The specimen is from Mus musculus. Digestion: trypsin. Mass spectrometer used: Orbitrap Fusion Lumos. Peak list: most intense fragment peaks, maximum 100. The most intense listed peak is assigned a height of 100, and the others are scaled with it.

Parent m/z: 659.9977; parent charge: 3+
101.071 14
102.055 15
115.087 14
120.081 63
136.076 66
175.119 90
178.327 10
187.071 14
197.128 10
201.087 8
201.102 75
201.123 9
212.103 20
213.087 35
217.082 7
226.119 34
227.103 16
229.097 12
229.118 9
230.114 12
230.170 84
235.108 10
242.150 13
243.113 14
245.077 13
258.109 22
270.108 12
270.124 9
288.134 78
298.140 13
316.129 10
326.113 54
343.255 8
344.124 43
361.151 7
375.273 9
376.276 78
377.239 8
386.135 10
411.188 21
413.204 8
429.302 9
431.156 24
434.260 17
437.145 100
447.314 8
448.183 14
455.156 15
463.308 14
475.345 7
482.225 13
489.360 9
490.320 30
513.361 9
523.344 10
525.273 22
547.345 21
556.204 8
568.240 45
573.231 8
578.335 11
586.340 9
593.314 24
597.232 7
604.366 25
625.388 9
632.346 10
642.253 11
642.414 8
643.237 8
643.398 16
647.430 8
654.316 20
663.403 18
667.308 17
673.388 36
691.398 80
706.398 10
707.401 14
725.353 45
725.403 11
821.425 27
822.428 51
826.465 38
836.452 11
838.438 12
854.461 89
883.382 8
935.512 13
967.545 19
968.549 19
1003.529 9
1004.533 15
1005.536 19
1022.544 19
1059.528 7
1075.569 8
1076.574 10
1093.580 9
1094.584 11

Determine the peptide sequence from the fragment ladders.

Since the precursor at m/z 659.9977 has charge 3+, its neutral mass is 1976.971 Da.

y ions: C-terminus first, starting mass water plus a proton (19.018):
y1 175.119: +156.101 = R
y2 326.113: +150.994 = C(+47.98)
y3 455.156: +129.043 = E
y4 568.240: +113.084 = L/I
y5 667.308: +99.068 = V
y7 883.382: +216.074 = tentatively D + T, or E + S, order unknown
MH+ exceeds the last y ion by 1094.60, corresponding to a stretch that the mass alone does not identify

The b series goes from the N-terminus, and its starting value is a proton (1.007):
b1 377.239: +376.232 = F with the terminal +229.16
b2 434.260: +57.021 = G
b3 547.345: +113.085 = L/I
b4 604.366: +57.021 = G
b5 691.398: +87.032 = S
b6 854.461: +163.063 = Y
b7 967.545: +113.084 = L/I

Across the two ladders, b 967.545 to the complement of y 883.382: 128.06 = Q

Reading, N- to C-terminus: [TMT6plex]-FGLGSYLQ<gap 216.074>VLEC[Trioxidation]R (unresolved stretches are given as masses). L is written for L/I.

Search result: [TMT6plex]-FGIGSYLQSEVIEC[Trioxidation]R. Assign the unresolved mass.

The gap of 216.074 is SE, calculated 216.075.
The peptide's calculated mass is 1976.972 Da.

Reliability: 90%
Peak identities:
Imm-Q	101.071
Imm-E	102.055
Imm-F	120.081
Imm-Y	136.076
y1	175.119
cleaved tag	230.170
y2	326.113
b1	377.239
b2	434.260
y3-18	437.145
y3	455.156
b3	547.345
y4	568.240
b4	604.366
p-17(3+)	654.316
a5	663.403
y5	667.308
b5-18	673.388
b5	691.398
a6	826.465
b6-18	836.452
b6	854.461
y7	883.382
b7	967.545
b7 isotope	968.549